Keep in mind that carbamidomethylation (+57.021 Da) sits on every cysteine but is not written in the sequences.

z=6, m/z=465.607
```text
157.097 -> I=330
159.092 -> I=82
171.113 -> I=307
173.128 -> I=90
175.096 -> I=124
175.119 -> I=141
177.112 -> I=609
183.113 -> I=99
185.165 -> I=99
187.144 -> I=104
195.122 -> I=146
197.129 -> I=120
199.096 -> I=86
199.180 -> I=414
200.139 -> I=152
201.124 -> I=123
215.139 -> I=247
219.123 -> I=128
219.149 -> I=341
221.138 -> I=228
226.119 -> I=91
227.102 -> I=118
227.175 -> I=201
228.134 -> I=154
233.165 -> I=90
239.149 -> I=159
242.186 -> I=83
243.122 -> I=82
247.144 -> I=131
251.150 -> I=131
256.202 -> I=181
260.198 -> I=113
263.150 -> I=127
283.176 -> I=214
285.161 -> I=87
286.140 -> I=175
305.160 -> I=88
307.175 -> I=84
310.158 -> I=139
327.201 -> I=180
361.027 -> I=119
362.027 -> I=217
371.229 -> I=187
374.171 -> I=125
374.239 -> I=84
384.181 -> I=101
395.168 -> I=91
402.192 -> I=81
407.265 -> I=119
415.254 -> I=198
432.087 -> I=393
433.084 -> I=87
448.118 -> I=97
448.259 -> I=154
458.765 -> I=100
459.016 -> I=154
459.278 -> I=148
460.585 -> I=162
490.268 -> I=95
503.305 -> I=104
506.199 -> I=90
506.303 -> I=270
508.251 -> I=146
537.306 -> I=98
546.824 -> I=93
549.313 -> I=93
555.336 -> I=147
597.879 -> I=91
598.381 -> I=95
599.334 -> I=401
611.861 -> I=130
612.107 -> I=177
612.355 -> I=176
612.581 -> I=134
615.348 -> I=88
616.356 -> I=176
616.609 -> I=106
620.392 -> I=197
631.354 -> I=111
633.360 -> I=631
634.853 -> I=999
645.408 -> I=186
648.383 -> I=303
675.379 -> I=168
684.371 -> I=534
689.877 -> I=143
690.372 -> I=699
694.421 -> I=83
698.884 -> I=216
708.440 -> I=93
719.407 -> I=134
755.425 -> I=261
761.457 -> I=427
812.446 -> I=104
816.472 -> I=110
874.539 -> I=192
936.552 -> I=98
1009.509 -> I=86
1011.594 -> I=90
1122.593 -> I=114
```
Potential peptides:
#1 AVGVELNKKLLNLQAGEHLKPEFLK: secure, 99%
Modified residues: none | Molecular formula: C128H214N34O35 | Theoretical neutral mass: 2787.6011 Da | Intensity explained: 34% | Protein's organism: Drosophila melanogaster | Measured neutral mass: 2787.598 Da
Peak assignments: 171.113 = b2, 200.139 = a3, 228.134 = b3, 242.186 = y2-H2O, 260.198 = y2, 286.140 = internal GVE, 327.201 = b4, 374.171 = internal PEF, 395.168 = internal AGEH, 407.265 = y3, 506.303 = y8²⁺, 599.334 = y10²⁺, 615.348 = y5-H2O, 633.360 = y5, 634.853 = y11²⁺, 689.877 = y12-H2O²⁺, 690.372 = y12-NH3²⁺, 698.884 = y12²⁺, 755.425 = y13²⁺, 761.457 = y6, 812.446 = y14²⁺, 816.472 = b16-NH3²⁺, 874.539 = y7, 1011.594 = y8

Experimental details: The sample is from Drosophila melanogaster. Sample conditions: material: ovary; genotype: transgenic Zucchini-TurboID; treatment: bait: Zucchini-TurboID; extract: streptavidin-enriched biotinylated peptides. The digest was prepared with trypsin. Instrument: Orbitrap Eclipse, HCD.